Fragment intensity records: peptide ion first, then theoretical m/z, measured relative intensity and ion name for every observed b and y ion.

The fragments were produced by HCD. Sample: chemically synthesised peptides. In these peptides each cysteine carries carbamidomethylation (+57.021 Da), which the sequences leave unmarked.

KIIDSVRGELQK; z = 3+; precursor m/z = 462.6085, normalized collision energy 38
(147.113; 88) [y1]
(242.186; 16) [b2]
(259.153; 7) [y4^2+]
(275.171; 15) [y2]
(355.270; 8) [b3]
(388.255; 13) [y3]
(435.264; 2) [b8^2+]
(458.764; 33) [y8^2+]
(470.297; 7) [b4]
(499.785; 26) [b9^2+]
(516.278; 25) [y9^2+]
(556.327; 8) [b10^2+]
(572.820; 59) [y10^2+]
(574.320; 13) [y5]
(629.362; 22) [y11^2+]
(656.398; 2) [b6]
(829.489; 7) [y7]
(916.521; 36) [y8]
(1031.548; 100) [y9]
(1144.632; 21) [y10]

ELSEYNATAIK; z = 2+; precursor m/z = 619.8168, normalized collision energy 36
(147.113; 67) [y1]
(243.134; 43) [b2]
(260.197; 51) [y2]
(330.166; 6) [b3]
(331.234; 60) [y3]
(390.716; 1) [y7^2+]
(432.282; 68) [y4]
(459.209; 2) [b4]
(503.319; 55) [y5]
(617.362; 76) [y6]
(622.272; 1) [b5]
(780.425; 100) [y7]
(909.468; 25) [y8]
(996.500; 75) [y9]
(1109.584; 1) [y10]

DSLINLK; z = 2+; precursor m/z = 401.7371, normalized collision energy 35
(147.113; 30) [y1]
(203.066; 23) [b2]
(260.197; 43) [y2]
(300.708; 1) [y5^2+]
(316.150; 2) [b3]
(374.240; 65) [y3]
(487.324; 100) [y4]
(600.408; 36) [y5]
(687.440; 4) [y6]

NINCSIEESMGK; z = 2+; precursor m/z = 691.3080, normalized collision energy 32
(147.113; 27) [y1]
(204.134; 30) [y2]
(228.134; 80) [b2]
(335.175; 17) [y3]
(342.177; 19) [b3]
(422.207; 44) [y4]
(502.208; 8) [b4]
(520.723; 6) [y9^2+]
(551.249; 41) [y5]
(680.292; 65) [y6]
(793.376; 48) [y7]
(880.408; 66) [y8]
(1040.439; 55) [y9]
(1154.482; 100) [y10]

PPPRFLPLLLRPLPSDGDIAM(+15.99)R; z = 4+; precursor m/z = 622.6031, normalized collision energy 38
(175.119; 44) [y1]
(195.113; 13) [b2]
(224.637; 6) [b4^2+]
(253.641; 7) [y4^2+]
(298.171; 5) [b5^2+]
(322.154; 10) [y2]
(354.713; 44) [b6^2+]
(393.191; 56) [y3]
(403.240; 20) [b7^2+]
(434.280; 3) [b11^3+]
(459.782; 12) [b8^2+]
(489.221; 7) [y9^2+]
(504.326; 6) [b13^3+]
(506.276; 44) [y4]
(516.324; 7) [b9^2+]
(595.335; 9) [b5]
(604.029; 5) [b16^3+]
(621.302; 6) [y5]
(650.916; 15) [b11^2+]
(672.340; 3) [y12^2+]
(678.324; 26) [y6]
(708.419; 32) [b6]
(728.882; 13) [y13^2+]
(755.985; 33) [b13^2+]
(765.100; 40) [y20^3+]
(785.424; 22) [y14^2+]
(793.351; 6) [y7]
(797.451; 100) [y21^3+]
(841.967; 10) [y15^2+]
(848.027; 9) [b15^2+]
(880.383; 9) [y8]
(890.493; 14) [y16^2+]
(905.541; 13) [b16^2+]
(918.556; 11) [b8]
(934.051; 8) [b17^2+]
(977.436; 5) [y9]
(991.565; 27) [b18^2+]
(1187.573; 5) [y11]

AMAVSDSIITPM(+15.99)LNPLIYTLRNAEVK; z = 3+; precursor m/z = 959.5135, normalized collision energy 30
(147.113; 8) [y1]
(203.085; 39) [b2]
(246.181; 8) [y2]
(274.122; 73) [b3]
(373.190; 15) [b4]
(415.248; 2) [y7^2+]
(460.222; 3) [b5]
(560.304; 2) [y5]
(575.249; 2) [b6]
(662.281; 8) [b7]
(708.914; 8) [y12^2+]
(716.405; 3) [y6]
(765.936; 2) [y13^2+]
(775.365; 3) [b8]
(888.450; 2) [b9]
(895.995; 3) [y15^2+]
(930.537; 8) [y8]
(944.522; 100) [y16^2+]
(995.046; 54) [y17^2+]
(1051.588; 37) [y18^2+]
(1093.600; 26) [y9]
(1108.130; 9) [y19^2+]
(1151.646; 12) [y20^2+]
(1206.684; 10) [y10]
(1209.159; 4) [y21^2+]
(1252.675; 19) [y22^2+]
(1337.728; 3) [y24^2+]
(1416.821; 38) [y12]
(1530.864; 10) [y13]
(1643.948; 4) [y14]
(1888.036; 4) [y16]

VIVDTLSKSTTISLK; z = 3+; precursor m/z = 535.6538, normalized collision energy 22
(147.113; 1) [y1]
(213.160; 15) [b2]
(260.197; 1) [y2]
(312.228; 1) [b3]
(347.229; 1) [y3]
(427.255; 1) [b4]
(428.761; 1) [b8^2+]
(439.271; 1) [y8^2+]
(460.313; 1) [y4]
(482.787; 1) [y9^2+]
(528.303; 1) [b5]
(539.329; 1) [y10^2+]
(561.361; 1) [y5]
(589.853; 3) [y11^2+]
(647.367; 9) [y12^2+]
(662.408; 1) [y6]
(696.901; 100) [y13^2+]
(728.419; 1) [b7]
(749.440; 1) [y7]
(753.443; 12) [y14^2+]
(877.535; 1) [y8]
(964.567; 1) [y9]

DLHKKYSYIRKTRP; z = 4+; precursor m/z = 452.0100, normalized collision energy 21
(116.071; 8) [y1]
(229.118; 6) [b2]
(311.687; 16) [b5^2+]
(393.219; 13) [b6^2+]
(437.923; 12) [y10^3+]
(480.621; 21) [y11^3+]
(494.272; 7) [b4]
(510.801; 29) [y8^2+]
(526.307; 100) [y12^3+]
(592.333; 28) [y9^2+]

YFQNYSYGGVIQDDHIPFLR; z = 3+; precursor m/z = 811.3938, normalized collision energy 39
(175.119; 35) [y1]
(288.203; 4) [y2]
(311.139; 11) [b2]
(435.271; 2) [y3]
(439.198; 3) [b3]
(532.324; 100) [y4]
(627.336; 3) [y10^2+]
(645.408; 15) [y5]
(782.467; 50) [y6]
(897.494; 25) [y7]
(1012.521; 22) [y8]
(1140.580; 29) [y9]
(1253.664; 17) [y10]
(1466.775; 14) [y13]
(1629.838; 7) [y14]

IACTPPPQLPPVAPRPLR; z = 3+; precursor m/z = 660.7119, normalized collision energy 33
(175.119; 8) [y1]
(185.128; 11) [b2]
(345.159; 11) [b3]
(385.256; 1) [y3]
(453.288; 1) [y8^2+]
(501.814; 17) [y9^2+]
(558.356; 8) [y10^2+]
(622.385; 3) [y11^2+]
(638.410; 1) [y5]
(670.912; 53) [y12^2+]
(719.438; 67) [y13^2+]
(767.964; 100) [y14^2+]
(818.488; 16) [y15^2+]
(898.504; 9) [y16^2+]
(905.568; 1) [y8]
(934.022; 6) [y17^2+]
(1002.621; 15) [y9]
(1115.705; 2) [y10]
(1340.816; 3) [y12]